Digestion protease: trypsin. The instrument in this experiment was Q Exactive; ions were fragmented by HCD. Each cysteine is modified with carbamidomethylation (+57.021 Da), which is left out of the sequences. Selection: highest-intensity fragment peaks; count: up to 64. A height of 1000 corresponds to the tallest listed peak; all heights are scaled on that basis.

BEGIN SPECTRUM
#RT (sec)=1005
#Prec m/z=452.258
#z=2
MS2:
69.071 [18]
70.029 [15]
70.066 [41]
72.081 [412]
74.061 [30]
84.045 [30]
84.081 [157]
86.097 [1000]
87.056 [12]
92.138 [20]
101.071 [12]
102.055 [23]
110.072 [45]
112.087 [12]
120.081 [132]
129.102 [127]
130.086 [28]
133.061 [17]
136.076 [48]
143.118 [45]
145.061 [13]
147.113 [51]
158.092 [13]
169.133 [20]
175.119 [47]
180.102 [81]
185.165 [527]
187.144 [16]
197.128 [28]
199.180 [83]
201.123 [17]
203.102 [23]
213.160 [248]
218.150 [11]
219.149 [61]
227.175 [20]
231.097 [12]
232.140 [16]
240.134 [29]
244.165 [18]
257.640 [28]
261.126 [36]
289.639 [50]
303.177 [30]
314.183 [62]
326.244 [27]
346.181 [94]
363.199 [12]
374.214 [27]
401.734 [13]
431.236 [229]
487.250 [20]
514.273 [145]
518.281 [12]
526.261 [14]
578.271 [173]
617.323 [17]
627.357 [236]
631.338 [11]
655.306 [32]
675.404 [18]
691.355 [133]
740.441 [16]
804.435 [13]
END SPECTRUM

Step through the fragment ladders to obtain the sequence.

A neutral mass of 902.501 Da follows from the precursor at m/z 452.258 with charge 2+.

y ladder, starting at 19.018 for water plus a proton, read from the C-terminus:
y1 175.119: +156.101 = R
y2 232.140: +57.021 = G
y3 303.177: +71.037 = A
y4 374.214: +71.037 = A
y5 431.236: +57.022 = G
y6 578.271: +147.035 = M(+15.99)
y7 691.355: +113.084 = L/I
y8 804.435: +113.080 = L/I
Last y ion to MH+: 99.07 = V

From a start of one proton (1.007), the b ions read from the N-terminal end:
b2 213.160: +212.153 = a gap that could be L/I + V
b3 326.244: +113.084 = L/I

For the matched peptide, VIIM(ox)GAAGR, the calculated mass is 902.501 Da. The mass differences alone cannot distinguish L from I.

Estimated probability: 99%
Interpreted peaks: 72.081 is imm V, 86.097 is imm L/I, 112.087 is imm R-NH3, 158.092 is y1-NH3, 175.119 is y1, 185.165 is a2, 199.180 is int. II-CO, 213.160 is b2, 227.175 is int. II, 232.140 is y2, 257.640 is y6-CH4SO(2+), 261.126 is int. IM(ox), 289.639 is y6(2+), 303.177 is y3, 314.183 is y7-CH4SO(2+), 326.244 is b3, 346.181 is y7(2+), 374.214 is y4, 431.236 is y5, 514.273 is y6-CH4SO, 578.271 is y6, 627.357 is y7-CH4SO, 691.355 is y7, 740.441 is y8-CH4SO, 804.435 is y8